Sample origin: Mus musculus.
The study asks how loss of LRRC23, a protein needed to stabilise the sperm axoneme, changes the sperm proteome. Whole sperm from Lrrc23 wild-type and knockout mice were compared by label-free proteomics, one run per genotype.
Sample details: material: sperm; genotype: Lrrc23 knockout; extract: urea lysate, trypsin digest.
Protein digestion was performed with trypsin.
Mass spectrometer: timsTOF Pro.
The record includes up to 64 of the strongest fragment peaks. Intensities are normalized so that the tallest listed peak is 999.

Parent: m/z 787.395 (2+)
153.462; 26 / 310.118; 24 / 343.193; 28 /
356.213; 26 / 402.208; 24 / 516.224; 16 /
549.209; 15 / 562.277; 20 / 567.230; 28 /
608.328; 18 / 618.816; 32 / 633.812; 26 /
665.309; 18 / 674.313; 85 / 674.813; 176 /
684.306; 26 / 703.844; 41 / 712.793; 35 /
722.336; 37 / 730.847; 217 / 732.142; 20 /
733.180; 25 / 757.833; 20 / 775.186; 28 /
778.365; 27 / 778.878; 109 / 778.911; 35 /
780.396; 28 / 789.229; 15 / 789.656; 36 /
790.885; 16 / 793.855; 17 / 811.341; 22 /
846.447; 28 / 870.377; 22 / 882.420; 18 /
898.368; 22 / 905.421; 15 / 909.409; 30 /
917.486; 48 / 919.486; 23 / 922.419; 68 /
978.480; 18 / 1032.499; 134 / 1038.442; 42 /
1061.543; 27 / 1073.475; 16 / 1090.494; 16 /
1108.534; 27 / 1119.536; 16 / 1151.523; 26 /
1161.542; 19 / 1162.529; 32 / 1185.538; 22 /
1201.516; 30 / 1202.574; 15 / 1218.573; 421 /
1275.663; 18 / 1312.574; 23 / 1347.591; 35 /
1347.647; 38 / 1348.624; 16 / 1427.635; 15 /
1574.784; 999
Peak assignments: y(6) at 846.447 | y(7) at 917.486 | y(8) at 1032.499 | y(9) at 1161.542 | y(10) at 1218.573 | y(11) at 1347.591 | y(11) 2+ at 674.313 | y(12) 2+ at 730.847 | b(3) at 356.213 | b(8) at 922.419 | y(10)-NH3 at 1201.516 | y(11)-H2O 2+ at 665.309 | y(12)-NH3 2+ at 722.336 | precursor-NH3 2+ at 778.878 | LTQ internal at 343.193
Peptide matches:
#1 LLEGEDAH[Carbamidomethyl]LTQYK, moderate
Measured neutral mass: 1572.775 Da